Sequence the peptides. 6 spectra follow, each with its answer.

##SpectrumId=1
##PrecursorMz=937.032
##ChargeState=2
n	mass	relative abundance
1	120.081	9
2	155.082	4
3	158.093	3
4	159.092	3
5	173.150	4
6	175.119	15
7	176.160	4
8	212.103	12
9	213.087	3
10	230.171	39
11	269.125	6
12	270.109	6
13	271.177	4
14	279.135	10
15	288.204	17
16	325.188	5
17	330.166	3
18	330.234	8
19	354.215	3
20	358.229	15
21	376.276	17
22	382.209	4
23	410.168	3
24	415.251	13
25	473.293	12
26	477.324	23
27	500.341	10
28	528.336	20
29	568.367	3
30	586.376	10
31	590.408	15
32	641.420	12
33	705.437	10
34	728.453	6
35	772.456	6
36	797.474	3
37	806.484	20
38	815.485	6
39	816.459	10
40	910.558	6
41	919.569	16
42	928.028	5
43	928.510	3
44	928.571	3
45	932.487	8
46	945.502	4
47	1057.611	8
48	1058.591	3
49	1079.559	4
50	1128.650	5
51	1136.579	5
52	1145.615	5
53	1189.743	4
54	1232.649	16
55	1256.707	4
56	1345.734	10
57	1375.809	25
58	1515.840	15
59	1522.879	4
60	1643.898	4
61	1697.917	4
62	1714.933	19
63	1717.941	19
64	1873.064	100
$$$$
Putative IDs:
1. (+229.16)-QGLISSIEAQLSELR | secure
Modified residues: a TMT 6/10/11-plex tag on the N-terminus; Observed mass: 1872.049 Da
Peaks accounted for: 175.12 -> y1; 288.20 -> y2; 816.46 -> y7; 945.50 -> y8; 1058.59 -> y9; 1145.62 -> y10; 1232.65 -> y11; 1345.73 -> y12; 1515.84 -> y14; 358.23 -> b1; 415.25 -> b2; 528.34 -> b3; 641.42 -> b4; 728.45 -> b5; 815.49 -> b6; 928.57 -> b7; 1057.61 -> b8; 1128.65 -> b9; 1256.71 -> b10; 158.09 -> y1-NH3; 271.18 -> y2-NH3; 797.47 -> b6-H2O; 910.56 -> b7-H2O; 330.23 -> a1; 500.34 -> a3; 928.03 -> parent-H2O++; 1873.06 -> parent; 330.17 -> int. SIE; 230.17 -> tag ion

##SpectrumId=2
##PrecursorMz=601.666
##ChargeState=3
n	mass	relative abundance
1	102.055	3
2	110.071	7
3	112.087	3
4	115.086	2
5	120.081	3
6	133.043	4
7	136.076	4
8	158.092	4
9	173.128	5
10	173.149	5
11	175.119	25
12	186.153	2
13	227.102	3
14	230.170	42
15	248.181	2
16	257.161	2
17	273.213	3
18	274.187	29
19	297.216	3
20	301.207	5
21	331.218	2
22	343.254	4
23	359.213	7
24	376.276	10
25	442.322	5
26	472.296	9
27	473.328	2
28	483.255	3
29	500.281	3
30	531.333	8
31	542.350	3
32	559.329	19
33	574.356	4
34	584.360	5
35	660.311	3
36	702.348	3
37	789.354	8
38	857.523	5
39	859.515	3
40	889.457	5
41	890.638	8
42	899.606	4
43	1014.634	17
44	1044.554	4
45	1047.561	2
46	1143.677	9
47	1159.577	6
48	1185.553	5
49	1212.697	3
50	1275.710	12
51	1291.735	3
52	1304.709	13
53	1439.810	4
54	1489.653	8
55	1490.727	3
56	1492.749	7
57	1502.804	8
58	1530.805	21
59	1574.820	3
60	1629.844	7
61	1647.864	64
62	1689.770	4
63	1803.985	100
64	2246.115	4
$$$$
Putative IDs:
1. (+229.16)-AQLK(+229.16)DEC(+57.02)PEVR | secure
Modified residues: a TMT 6/10/11-plex tag on the N-terminus, a TMT 6/10/11-plex tag on K4 and carbamidomethylation on C7; Observed mass: 1801.976 Da
Peaks accounted for: 175.12 -> y1; 274.19 -> y2; 500.28 -> y4; 660.31 -> y5; 789.35 -> y6; 301.21 -> b1; 542.35 -> b3; 899.61 -> b4; 1014.63 -> b5; 1143.68 -> b6; 158.09 -> y1-NH3; 257.16 -> y2-NH3; 483.26 -> y4-NH3; 273.21 -> a1; 102.06 -> immonium E; 112.09 -> immonium R-NH3; 133.04 -> immonium C(cam); 230.17 -> tag ion

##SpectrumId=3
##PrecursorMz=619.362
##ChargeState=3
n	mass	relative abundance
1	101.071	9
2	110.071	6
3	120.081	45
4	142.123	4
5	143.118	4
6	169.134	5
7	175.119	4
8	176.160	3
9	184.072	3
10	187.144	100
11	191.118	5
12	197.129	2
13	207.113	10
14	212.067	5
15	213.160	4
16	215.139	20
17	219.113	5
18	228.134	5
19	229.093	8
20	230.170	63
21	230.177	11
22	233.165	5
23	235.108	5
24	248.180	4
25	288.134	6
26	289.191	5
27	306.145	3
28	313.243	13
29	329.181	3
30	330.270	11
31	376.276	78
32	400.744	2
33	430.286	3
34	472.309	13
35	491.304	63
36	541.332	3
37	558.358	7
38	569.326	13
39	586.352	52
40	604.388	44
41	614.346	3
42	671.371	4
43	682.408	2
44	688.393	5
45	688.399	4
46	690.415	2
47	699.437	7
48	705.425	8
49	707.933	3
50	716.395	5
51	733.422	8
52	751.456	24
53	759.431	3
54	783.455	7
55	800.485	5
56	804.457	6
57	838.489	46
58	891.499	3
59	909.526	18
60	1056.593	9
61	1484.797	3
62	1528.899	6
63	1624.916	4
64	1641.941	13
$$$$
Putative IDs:
1. TLNNK(+229.16)FASFIDK(+229.16) | secure
Modified residues: a TMT 6/10/11-plex tag on K5 and a TMT 6/10/11-plex tag on K12; Observed mass: 1855.064 Da
Peaks accounted for: 376.28 -> y1; 491.30 -> y2; 604.39 -> y3; 751.46 -> y4; 838.49 -> y5; 909.53 -> y6; 1056.59 -> y7; 1641.94 -> y10; 215.14 -> b2; 329.18 -> b3; 800.49 -> b5; 400.74 -> b5++; 1624.92 -> y10-NH3; 197.13 -> b2-H2O; 783.46 -> b5-NH3; 187.14 -> a2; 191.12 -> int. FA-CO; 207.11 -> int. SF-CO; 219.11 -> int. FA; 228.13 -> int. LN; 229.09 -> int. NN; 235.11 -> int. SF; 288.13 -> int. FAS-H2O; 306.15 -> int. FAS; 472.31 -> int. NK(+229.16); 586.35 -> int. NNK(+229.16); 690.42 -> int. NK(+229.16)FA; 699.44 -> int. LNNK(+229.16); 733.42 -> int. NNK(+229.16)F; 120.08 -> immonium F; 230.17 -> tag ion

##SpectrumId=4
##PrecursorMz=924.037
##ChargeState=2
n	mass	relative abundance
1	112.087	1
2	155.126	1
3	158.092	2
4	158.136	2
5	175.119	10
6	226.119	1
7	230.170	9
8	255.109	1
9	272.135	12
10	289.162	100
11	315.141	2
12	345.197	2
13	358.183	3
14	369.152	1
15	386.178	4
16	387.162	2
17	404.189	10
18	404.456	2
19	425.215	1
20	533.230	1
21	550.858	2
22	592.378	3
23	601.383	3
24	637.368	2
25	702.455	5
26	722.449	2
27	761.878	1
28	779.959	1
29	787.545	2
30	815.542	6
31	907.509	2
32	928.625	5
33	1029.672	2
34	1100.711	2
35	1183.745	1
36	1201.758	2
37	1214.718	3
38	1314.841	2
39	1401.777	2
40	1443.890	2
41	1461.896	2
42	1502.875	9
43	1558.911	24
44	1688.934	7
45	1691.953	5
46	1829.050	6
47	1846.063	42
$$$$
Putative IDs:
1. (+229.16)-DK(+229.16)ILTATIEN(+0.98)NR | secure
Modified residues: a TMT 6/10/11-plex tag on the N-terminus, a TMT 6/10/11-plex tag on K2 and deamidation on N10; Observed mass: 1846.059 Da
Peaks accounted for: 175.12 -> y1; 289.16 -> y2; 404.19 -> y3; 533.23 -> y4; 1502.88 -> y11; 345.20 -> b1; 702.46 -> b2; 815.54 -> b3; 928.63 -> b4; 1029.67 -> b5; 1100.71 -> b6; 550.86 -> b6++; 1201.76 -> b7; 601.38 -> b7++; 1314.84 -> b8; 1443.89 -> b9; 722.45 -> b9++; 1558.91 -> b10; 779.96 -> b10++; 158.09 -> y1-NH3; 272.14 -> y2-NH3; 386.18 -> y3-H2O; 387.16 -> y3-NH3; 1183.75 -> b7-H2O; 592.38 -> b7-H2O++; 787.55 -> a3; 112.09 -> immonium R-NH3; 230.17 -> tag ion

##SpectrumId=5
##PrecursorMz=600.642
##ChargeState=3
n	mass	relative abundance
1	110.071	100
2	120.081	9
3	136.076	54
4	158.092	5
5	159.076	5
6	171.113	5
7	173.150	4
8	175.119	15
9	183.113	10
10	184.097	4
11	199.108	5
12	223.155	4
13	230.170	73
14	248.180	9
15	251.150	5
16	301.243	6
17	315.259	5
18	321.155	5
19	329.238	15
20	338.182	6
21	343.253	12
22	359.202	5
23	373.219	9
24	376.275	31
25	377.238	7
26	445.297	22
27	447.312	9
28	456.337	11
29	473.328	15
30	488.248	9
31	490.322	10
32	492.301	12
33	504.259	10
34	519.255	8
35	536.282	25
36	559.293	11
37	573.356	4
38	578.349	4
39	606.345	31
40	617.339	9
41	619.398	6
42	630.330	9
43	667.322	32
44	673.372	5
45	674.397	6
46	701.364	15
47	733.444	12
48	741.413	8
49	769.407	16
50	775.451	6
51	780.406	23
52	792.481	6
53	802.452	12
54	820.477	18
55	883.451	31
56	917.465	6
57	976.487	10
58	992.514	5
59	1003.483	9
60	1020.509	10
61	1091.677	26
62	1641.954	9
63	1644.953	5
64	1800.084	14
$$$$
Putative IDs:
1. (+229.16)-VYNYNHLMPTRY | secure
Modified residues: a TMT 6/10/11-plex tag on the N-terminus; Observed mass: 1798.904 Da
Peaks accounted for: 338.18 -> y2; 536.28 -> y4; 667.32 -> y5; 780.41 -> y6; 917.47 -> y7; 329.24 -> b1; 492.30 -> b2; 606.35 -> b3; 769.41 -> b4; 883.45 -> b5; 1020.51 -> b6; 321.16 -> y2-NH3; 519.26 -> y4-NH3; 1003.48 -> b6-NH3; 301.24 -> a1; 578.35 -> a3; 741.41 -> a4; 992.51 -> a6; 171.11 -> int. PT-CO; 199.11 -> int. PT; 223.16 -> int. HL-CO; 251.15 -> int. HL; 110.07 -> immonium H; 136.08 -> immonium Y; 230.17 -> tag ion

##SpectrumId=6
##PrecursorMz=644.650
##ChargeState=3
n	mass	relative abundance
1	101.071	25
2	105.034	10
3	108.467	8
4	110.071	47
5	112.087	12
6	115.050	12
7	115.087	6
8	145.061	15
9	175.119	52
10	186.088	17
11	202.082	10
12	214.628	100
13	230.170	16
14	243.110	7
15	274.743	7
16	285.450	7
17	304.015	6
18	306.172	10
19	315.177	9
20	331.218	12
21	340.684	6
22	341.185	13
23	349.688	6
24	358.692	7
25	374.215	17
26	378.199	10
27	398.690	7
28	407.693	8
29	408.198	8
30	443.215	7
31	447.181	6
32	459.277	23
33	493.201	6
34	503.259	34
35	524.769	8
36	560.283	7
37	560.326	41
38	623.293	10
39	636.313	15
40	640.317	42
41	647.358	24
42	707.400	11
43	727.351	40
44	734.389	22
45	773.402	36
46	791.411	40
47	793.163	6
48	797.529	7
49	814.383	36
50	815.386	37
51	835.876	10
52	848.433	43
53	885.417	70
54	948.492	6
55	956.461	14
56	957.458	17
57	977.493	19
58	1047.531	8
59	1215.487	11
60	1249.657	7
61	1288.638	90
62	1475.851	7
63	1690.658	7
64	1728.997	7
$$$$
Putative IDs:
1. (+229.16)-TQTSSGGQAASSHEQAR | secure
Modified residues: a TMT 6/10/11-plex tag on the N-terminus; Observed mass: 1930.928 Da
Peaks accounted for: 175.12 -> y1; 374.22 -> y3; 503.26 -> y4; 640.32 -> y5; 727.35 -> y6; 814.38 -> y7; 407.69 -> y7++; 885.42 -> y8; 443.22 -> y8++; 956.46 -> y9; 331.22 -> b1; 459.28 -> b2; 560.33 -> b3; 647.36 -> b4; 734.39 -> b5; 791.41 -> b6; 848.43 -> b7; 1047.53 -> b9; 623.29 -> y5-NH3; 398.69 -> y7-H2O++; 773.40 -> b6-H2O; 115.05 -> int. GG; 145.06 -> int. SG; 186.09 -> int. GQ; 202.08 -> int. SGG; 243.11 -> int. GGQ; 101.07 -> immonium Q; 110.07 -> immonium H; 112.09 -> immonium R-NH3; 230.17 -> tag ion; 408.20 -> y7++ isotope; 815.39 -> y7 isotope

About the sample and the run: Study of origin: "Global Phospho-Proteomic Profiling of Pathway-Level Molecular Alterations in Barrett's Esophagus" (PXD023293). The sample under study is from Homo sapiens. Cleaved with trypsin. Analysis was carried out on Q Exactive HF-X. Fragments with a clear isotope pattern were recalculated as singly charged ions.